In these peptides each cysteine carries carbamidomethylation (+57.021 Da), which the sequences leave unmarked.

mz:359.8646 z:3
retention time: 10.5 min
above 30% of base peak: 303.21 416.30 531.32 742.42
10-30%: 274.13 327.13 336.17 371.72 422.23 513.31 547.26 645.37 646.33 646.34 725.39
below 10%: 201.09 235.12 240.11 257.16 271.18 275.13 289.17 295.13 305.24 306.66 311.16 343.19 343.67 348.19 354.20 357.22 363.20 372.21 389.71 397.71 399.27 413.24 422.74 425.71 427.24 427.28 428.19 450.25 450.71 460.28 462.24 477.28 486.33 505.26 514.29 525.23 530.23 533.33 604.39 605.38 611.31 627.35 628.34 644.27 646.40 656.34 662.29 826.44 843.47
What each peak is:
303.21,y2
416.30,y3
531.32,y4
645.37,y5
742.42,y6
843.47,y7
422.23,y7++
235.12,b2
336.17,b3
547.26,b5
274.13,b5++
662.29,b6
399.27,y3-NH3
513.31,y4-H2O
514.29,y4-NH3
257.16,y4-H2O++
627.35,y5-H2O
628.34,y5-NH3
725.39,y6-NH3
363.20,y6-NH3++
826.44,y7-NH3
413.24,y7-H2O++
530.23,b5-NH3
644.27,b6-H2O
327.13,internal PND
525.23,internal PTPND
Peptide matches: {"HPTPNDIKR": "very strong, 99%"}
Modified residues: none
Formula: C46H76N16O14
Precursor error: -0.7 ppm
Explained intensity: 64%
Bonds covered: 6 of 8
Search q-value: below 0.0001

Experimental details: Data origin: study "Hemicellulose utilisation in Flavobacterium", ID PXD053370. The biological material was derived from Flavobacterium sp. F52. Conditions of this sample: strain: DSM2064 (UW101); material: whole cells; medium: minimal A medium with xyloglucan. Enzymatic digestion was performed using trypsin. The instrument in this experiment was Orbitrap Fusion.